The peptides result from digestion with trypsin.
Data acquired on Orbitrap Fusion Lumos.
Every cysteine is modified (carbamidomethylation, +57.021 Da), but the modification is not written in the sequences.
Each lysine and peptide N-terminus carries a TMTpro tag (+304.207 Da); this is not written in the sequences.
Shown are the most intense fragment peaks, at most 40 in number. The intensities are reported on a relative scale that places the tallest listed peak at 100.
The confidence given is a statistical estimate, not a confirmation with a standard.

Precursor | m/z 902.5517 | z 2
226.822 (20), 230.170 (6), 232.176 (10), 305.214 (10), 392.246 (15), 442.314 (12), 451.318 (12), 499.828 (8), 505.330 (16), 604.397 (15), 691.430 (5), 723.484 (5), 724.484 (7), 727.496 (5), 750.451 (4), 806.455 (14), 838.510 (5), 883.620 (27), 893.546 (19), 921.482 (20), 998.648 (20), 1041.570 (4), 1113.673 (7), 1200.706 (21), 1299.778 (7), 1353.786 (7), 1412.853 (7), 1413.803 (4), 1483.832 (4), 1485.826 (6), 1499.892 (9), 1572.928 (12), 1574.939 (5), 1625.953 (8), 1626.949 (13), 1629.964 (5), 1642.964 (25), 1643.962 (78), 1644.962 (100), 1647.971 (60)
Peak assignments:
451.318  y(1)
883.620  y(2)
998.648  y(3)
1113.673  y(4)
1200.706  y(5)
1299.778  y(6)
1412.853  y(7)
392.246  b(1)
505.330  b(2)
604.397  b(3)
691.430  b(4)
806.455  b(5)
921.482  b(6)
1353.786  b(7)
893.546  parent-H2O 2+
305.214  whole tag
Top hit: SLVSDDKK
Confidence in the match: high, 99%
Mods: only the fixed ones
Molecular formula: C61[13C]21H141N13[15N]6O24
Calculated mass: 1803.0923 Da
Precursor mass error: -1.9 ppm
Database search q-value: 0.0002